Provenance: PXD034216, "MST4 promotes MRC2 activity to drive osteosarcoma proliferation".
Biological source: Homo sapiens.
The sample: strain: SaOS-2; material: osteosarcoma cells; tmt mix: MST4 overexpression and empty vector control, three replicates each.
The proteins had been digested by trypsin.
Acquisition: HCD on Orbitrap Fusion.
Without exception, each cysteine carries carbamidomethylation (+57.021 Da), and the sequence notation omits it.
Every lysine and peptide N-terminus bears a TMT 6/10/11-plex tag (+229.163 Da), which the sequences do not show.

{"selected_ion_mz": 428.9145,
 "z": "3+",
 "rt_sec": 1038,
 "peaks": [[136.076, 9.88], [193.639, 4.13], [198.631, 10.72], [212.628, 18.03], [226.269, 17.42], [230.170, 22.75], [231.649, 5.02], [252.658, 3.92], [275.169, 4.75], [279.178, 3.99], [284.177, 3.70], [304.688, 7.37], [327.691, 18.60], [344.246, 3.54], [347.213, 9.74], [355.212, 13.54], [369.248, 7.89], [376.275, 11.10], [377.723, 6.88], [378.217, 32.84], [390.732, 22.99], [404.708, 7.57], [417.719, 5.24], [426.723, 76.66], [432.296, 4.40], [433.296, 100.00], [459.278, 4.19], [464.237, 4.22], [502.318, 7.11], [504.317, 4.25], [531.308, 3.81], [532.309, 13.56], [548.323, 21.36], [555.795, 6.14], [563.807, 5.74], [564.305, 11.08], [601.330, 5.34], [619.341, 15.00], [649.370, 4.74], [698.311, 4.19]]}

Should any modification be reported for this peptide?
Yes. To be listed: deamidation on N5.

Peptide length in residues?
Its length is 7 residues.

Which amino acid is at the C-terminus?
K, lysine.

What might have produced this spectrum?
1. RYSTN[Deamidated]GK (prob. 0.99)

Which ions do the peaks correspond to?
433.296 is y2; 426.723 is b5++; 230.170 is tag ion; 548.323 is y3; 619.341 is b3-NH3; 532.309 is b2-NH3; 376.275 is y1; 136.076 is Imm-Y; 417.719 is b5-H2O++; 275.169 is b2++; 649.370 is y4; 193.639 is b1++

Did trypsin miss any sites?
After R1; 1 in total.

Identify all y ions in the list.
y1, y2, y3 and y4.

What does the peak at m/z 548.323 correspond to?
The peak at m/z 548.323 is the ion y3, which here means the last 3 residues (NGK), charge 1+.

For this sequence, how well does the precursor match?
Calculated m/z 428.9153 implies an error of -1.8 ppm.